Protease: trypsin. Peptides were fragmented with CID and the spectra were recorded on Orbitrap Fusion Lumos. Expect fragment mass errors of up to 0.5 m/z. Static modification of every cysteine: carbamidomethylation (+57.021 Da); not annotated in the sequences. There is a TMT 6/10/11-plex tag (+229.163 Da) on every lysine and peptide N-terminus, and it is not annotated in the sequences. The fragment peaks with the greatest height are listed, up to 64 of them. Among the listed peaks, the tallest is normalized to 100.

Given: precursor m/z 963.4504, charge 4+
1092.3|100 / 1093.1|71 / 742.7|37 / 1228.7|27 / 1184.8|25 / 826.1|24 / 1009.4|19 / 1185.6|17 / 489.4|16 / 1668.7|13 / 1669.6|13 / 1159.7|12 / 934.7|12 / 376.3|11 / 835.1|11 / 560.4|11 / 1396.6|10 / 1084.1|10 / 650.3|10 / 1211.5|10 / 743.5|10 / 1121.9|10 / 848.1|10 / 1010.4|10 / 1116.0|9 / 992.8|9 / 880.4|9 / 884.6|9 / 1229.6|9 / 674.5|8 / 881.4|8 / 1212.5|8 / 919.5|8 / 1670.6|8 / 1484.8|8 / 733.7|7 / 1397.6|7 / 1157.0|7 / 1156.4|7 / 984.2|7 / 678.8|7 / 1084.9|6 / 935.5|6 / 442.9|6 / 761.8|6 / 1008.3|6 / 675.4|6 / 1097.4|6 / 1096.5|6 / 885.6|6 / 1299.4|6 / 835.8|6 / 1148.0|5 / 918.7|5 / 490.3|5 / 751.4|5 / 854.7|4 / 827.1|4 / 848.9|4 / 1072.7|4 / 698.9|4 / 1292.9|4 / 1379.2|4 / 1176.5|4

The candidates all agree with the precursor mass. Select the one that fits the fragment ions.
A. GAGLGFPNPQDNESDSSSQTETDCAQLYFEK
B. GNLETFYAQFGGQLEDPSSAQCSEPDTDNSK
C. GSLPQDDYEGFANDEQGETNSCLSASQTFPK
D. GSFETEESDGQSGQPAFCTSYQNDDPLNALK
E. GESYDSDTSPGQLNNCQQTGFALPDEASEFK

D, namely GSFETEESDGQSGQPAFCTSYQNDDPLNALK.

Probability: 99%
Ion assignments:
  376.3 y1+
  442.9 y6++
  489.4 y2+
  490.3 y2+ 13C
  560.4 y3+
  650.3 b4+
  674.5 y4+
  678.8 y10++
  742.7 b12++
  751.4 b5+
  835.1 b14++
  880.4 b6+
  884.6 y6+
  885.6 y6+ 13C
  934.7 y14++
  992.8 b17++
  1009.4 b7+
  1010.4 b7+ 13C
  1072.7 b18++
  1092.3 y17++
  1096.5 b8+
  1184.8 y19++
  1211.5 b9+
  1212.5 b9+ 13C
  1228.7 y9+
  1229.6 y9+ 13C
  1396.6 b11+
  1397.6 b11+ 13C
  1668.7 b14+
  1669.6 b14+ 13C